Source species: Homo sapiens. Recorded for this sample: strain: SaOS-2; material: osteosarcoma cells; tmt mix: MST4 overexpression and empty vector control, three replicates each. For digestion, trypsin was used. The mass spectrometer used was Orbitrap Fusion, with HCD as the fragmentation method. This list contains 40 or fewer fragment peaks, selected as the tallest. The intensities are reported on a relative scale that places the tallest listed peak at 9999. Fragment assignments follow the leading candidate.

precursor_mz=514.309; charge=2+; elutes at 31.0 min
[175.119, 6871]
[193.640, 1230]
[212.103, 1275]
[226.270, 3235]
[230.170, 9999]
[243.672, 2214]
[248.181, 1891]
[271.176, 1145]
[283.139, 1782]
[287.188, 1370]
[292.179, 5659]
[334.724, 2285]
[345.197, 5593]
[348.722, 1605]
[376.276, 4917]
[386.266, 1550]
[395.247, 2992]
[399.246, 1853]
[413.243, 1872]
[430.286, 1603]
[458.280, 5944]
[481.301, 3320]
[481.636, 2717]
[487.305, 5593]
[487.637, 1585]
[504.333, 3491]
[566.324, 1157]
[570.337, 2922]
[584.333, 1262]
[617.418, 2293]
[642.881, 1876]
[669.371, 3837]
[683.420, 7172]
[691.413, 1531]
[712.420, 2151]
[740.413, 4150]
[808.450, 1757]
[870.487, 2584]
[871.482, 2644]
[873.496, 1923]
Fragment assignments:
y1: 175.119
y5: 570.337
y6: 683.420
b1: 345.197
b2: 458.280
b4: 669.371
b5: 740.413
y2-NH3: 271.176
a2: 430.286
a5: 712.420
int. PNA: 283.139
whole tag: 230.170
Rank 1: (tmt)-DIPNAIR (0.98)
Modifications: a TMT 6/10/11-plex tag on the N-terminus; Calculated mass: 1026.6025 Da; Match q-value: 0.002; Source protein: Piezo-type mechanosensitive ion channel component 1 (PIEZO1, Q92508); Protein's organism: Homo sapiens; Order taken from the database: P3-N4